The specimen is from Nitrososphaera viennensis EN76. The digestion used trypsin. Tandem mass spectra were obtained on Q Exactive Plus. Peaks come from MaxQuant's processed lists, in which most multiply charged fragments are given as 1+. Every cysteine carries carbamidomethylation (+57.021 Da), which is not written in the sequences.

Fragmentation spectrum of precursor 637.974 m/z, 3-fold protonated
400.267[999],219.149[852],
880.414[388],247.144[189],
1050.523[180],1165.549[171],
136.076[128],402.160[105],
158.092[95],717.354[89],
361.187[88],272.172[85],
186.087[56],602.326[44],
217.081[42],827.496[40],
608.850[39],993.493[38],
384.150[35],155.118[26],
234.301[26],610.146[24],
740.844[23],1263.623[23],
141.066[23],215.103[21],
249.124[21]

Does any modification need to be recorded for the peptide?
No modification to report.

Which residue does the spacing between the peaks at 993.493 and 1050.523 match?
The gap is 57.030, which matches glycine (G), residue mass 57.021.

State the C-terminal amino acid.
It is lysine (K).

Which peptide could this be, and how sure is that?
FVNATDVDGIYDSDPRK
P(correct): 0.99

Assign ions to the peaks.
imm(Y) (136.076), int. NA-CO (158.092), int. NA (186.087), int. DV (215.103), int. TD (217.081), a2 (219.149), b2 (247.144), b3 (361.187), y3 (400.267), int. NATD (402.160), y5 (602.326), y6 (717.354), y13++ (740.844), y7 (880.414), y8 (993.493), y9 (1050.523), y10 (1165.549)

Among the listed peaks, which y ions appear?
y3, y5, y6, y7, y8, y9, y10 and y13.

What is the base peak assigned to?
For m/z 400.267, the assignment is y3: the last 3 residues (PRK), charge 1+.